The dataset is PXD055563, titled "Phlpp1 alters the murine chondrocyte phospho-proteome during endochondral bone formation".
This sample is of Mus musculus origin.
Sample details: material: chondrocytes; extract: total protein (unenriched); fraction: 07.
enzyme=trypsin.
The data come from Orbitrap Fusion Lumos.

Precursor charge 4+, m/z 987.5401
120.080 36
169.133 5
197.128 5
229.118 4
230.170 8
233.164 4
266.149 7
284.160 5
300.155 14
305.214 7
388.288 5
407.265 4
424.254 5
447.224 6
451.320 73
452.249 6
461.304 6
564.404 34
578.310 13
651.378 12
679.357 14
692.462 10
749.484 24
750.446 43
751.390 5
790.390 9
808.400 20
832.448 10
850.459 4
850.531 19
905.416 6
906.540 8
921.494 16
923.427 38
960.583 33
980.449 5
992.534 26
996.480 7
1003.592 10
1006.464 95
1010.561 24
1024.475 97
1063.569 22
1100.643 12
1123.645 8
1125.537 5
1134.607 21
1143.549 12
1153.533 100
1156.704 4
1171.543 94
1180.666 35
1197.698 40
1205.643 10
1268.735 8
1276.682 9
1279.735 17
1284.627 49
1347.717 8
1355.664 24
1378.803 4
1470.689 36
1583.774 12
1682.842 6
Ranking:
1. (+304.21)-GSSGASVAAAAAAAVAVVESM(+15.99)VTATEVAPPPPPVEVPIR, probable, 90%
Formula: C167[13C]7H289N43[15N]2O56S
Precursor mass error: +6.8 ppm
Cleavages seen: 14 of 38
Source protein: Chromodomain-helicase-DNA-binding protein 4 (Chd4, Q6PDQ2)
Position in protein: 213-251
Species: Mus musculus
Measured neutral mass: 3946.131 Da
Fragment annotation: 1197.698 [y11] | 1180.666 [y11-17] | 992.534 [b9] | 1063.569 [b10] | 1134.607 [b11] | 921.494 [b8] | 1100.643 [y10] | 1205.643 [b12] | 1003.592 [y9] | 832.448 [b7-18] | 1276.682 [b13] | 1268.735 [y12] | 906.540 [y8] | 1347.717 [b14] | 305.214 [tag ion] | 751.390 [b6] | 850.459 [b7]